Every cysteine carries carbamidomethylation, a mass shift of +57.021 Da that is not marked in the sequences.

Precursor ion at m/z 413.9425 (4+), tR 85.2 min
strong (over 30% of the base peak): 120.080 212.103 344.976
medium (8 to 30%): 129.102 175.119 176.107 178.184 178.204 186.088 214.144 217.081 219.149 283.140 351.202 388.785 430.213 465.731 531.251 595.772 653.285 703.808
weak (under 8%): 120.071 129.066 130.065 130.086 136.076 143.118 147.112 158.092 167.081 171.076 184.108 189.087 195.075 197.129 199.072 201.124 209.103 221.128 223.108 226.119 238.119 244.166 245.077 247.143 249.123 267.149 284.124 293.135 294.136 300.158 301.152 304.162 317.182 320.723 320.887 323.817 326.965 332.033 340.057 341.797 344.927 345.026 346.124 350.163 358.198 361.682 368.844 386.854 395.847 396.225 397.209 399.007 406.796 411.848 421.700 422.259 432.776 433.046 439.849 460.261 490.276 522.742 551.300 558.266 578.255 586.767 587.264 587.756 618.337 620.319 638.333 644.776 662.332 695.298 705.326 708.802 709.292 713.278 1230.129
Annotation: 120.080 [Imm-F]; 158.092 [y1-17]; 175.119 [y1]; 219.149 [a2]; 247.143 [b2]; 304.162 [y2]; 346.124 [TDE internal]; 361.682 [y5(2+)]; 421.700 [y6-17(2+)]; 430.213 [y6(2+)]; 460.261 [y3]; 465.731 [y7(2+)]; 522.742 [y8-17(2+)]; 531.251 [y8(2+)]; 558.266 [y4-17]; 586.767 [y9-18(2+)]; 587.264 [y9-17(2+)]; 595.772 [y9(2+)]; 644.776 [y10-17(2+)]; 653.285 [y10(2+)]; 695.298 [y11-17(2+)]; 703.808 [y11(2+)]; 705.326 [y5-17]
Proposed sequence: VFTDEMAHFDRER - 99%
Modified residues: none | Elemental formula: C71H105N21O23S | Calculated monoisotopic mass: 1651.7413 Da | Matched intensity: 34% | Cleavages seen: 10 of 12 | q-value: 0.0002 | Measured neutral mass: 1651.741 Da | Order not shown by the fragments: V1-F2, F9-D10

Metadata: Species: Homo sapiens. Experimental condition: material: hemodialysis membrane eluate; clinical group: end stage renal disease; treatment: hemodialysis; extract: chaotropic buffer elution; method: Orbitrap Fusion Lumos. Proteolytic enzyme: trypsin. Fragmentation method: HCD.